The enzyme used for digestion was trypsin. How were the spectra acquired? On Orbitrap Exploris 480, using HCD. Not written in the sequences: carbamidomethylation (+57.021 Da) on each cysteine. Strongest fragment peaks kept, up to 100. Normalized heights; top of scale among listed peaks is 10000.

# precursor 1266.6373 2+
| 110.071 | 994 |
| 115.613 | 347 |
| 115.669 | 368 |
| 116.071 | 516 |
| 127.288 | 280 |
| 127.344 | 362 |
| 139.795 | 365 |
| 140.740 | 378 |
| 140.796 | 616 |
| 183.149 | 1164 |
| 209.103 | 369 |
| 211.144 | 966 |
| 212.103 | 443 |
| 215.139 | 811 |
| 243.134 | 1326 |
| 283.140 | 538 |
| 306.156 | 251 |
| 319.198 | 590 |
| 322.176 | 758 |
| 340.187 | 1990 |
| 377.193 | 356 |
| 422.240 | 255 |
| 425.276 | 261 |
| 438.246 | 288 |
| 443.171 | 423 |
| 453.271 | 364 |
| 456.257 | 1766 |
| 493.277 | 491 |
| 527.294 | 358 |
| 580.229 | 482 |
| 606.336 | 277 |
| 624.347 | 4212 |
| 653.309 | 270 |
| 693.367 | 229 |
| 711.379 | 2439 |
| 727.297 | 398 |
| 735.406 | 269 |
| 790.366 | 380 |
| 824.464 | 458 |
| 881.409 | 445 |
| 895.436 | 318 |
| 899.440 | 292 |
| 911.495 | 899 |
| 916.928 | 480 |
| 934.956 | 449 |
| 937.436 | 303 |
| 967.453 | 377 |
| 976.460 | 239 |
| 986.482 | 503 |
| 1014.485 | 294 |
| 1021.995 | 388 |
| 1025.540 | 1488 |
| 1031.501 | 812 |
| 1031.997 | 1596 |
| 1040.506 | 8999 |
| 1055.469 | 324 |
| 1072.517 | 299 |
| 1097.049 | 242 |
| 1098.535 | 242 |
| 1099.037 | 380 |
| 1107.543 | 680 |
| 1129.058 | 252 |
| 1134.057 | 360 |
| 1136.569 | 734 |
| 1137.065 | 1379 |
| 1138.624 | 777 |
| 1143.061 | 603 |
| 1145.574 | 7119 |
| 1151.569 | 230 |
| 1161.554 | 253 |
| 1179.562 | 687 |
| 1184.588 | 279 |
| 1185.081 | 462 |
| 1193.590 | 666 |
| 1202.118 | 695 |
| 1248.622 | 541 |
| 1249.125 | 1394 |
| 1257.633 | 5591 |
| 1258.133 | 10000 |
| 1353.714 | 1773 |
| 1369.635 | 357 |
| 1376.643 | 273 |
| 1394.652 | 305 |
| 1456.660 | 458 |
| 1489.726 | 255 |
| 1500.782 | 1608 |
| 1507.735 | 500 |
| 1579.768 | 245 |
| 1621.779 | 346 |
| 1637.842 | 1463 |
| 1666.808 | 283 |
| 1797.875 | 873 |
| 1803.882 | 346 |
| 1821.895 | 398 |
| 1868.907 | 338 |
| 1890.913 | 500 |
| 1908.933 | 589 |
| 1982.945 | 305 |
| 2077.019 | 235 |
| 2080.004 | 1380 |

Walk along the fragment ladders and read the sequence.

The 2+ precursor ion, m/z 1266.6373, has neutral mass 2531.260 Da.

Beginning at water plus a proton (19.018), read the y ions from the C-terminus:
y? 319.198: +300.180 = a gap, left open
y? 456.257: +137.059 = H
y? 527.294: +71.037 = A
y? 624.347: +97.053 = P
y? 711.379: +87.032 = S
y? 824.464: +113.085 = L/I
y? 911.495: +87.031 = S
y? 1025.540: +114.045 = N
y? 1138.624: +113.084 = L/I
y? 1353.714: +215.090 = maybe N + T, or Q + S; order not shown
y? 1500.782: +147.068 = F
y? 1637.842: +137.060 = H
y? 1797.875: +160.033 = C(+57.02)
y? 1868.907: +71.032 = A
y? 1982.945: +114.038 = N
y? 2080.004: +97.059 = P
Step from the final y ion to the whole peptide (MH+): 452.26 = a gap, left open

b ions, from the N-terminus, starting at a proton (1.007):
b2 243.134: +242.127 = maybe E + L/I, or K + N; order not shown
b3 340.187: +97.053 = P
b4 453.271: +113.084 = L/I
b? 735.406: +282.135 = a gap, left open
b? 895.436: +160.030 = C(+57.02)
b? 1179.562: +284.126 = maybe F + H; order not shown
b? 1394.652: +215.090 = maybe N + T, or Q + S; order not shown
b? 1507.735: +113.083 = L/I
b? 1621.779: +114.044 = N
b? 1821.895: +200.116 = maybe L/I + S, or T + V; order not shown
b? 1908.933: +87.038 = S
b? 2077.019: +168.086 = maybe A + P; order not shown

The steps fix (242.127 Da)PLPNACHF(215.090 Da)LNSLSPAH(300.180 Da), where a mass stands for residues that they leave open. Read L as L or I.

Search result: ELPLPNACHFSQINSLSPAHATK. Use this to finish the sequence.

242.127: EL, 242.127 by calculation
215.090: SQ, 215.091 by calculation
300.180: ATK, 300.180 by calculation
Peptide mass: 2531.259 Da (calculated).

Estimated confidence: confident
Peak assignments:
110.071,immonium H
183.149,internal LP-CO
209.103,internal AH
211.144,internal LP
212.103,internal PN
215.139,a2
243.134,b2
283.140,internal PNA
306.156,internal PAH
319.198,y3
322.176,b3-H2O
340.187,b3
377.193,internal PAHA
422.240,internal PLPN
425.276,a4
438.246,y4-H2O
443.171,internal PNAC
453.271,b4
456.257,y4
493.277,internal PLPNA
527.294,y5
580.229,internal PNACH
606.336,y6-H2O
624.347,y6
653.309,internal PLPNAC
693.367,y7-H2O
711.379,y7
727.297,internal PNACHF
735.406,b7
824.464,y8
895.436,b8
899.440,y16^2+
911.495,y9
934.956,y17^2+
1014.485,b9-H2O
1025.540,y10
1031.501,y19-H2O^2+
1031.997,y19-NH3^2+
1040.506,y19^2+
1097.049,y20^2+
1098.535,b20-H2O^2+
1099.037,b20-NH3^2+
1107.543,b20^2+
1134.057,b21-H2O^2+
1136.569,y21-H2O^2+
1137.065,y21-NH3^2+
1138.624,y11
1143.061,b21^2+
1145.574,y21^2+
1151.569,a10
1161.554,b10-H2O
1179.562,b10
1184.588,b22-H2O^2+
1185.081,b22-NH3^2+
1193.590,b22^2+
1202.118,y22^2+
1257.633,parent-H2O^2+
1258.133,parent-NH3^2+
1353.714,y13
1376.643,b12-H2O
1394.652,b12
1489.726,b13-H2O
1500.782,y14
1507.735,b13
1621.779,b14
1637.842,y15
1797.875,y16
1803.882,b16-H2O
1821.895,b16
1868.907,y17
1890.913,b17-H2O
1908.933,b17
1982.945,y18
2077.019,b19
2080.004,y19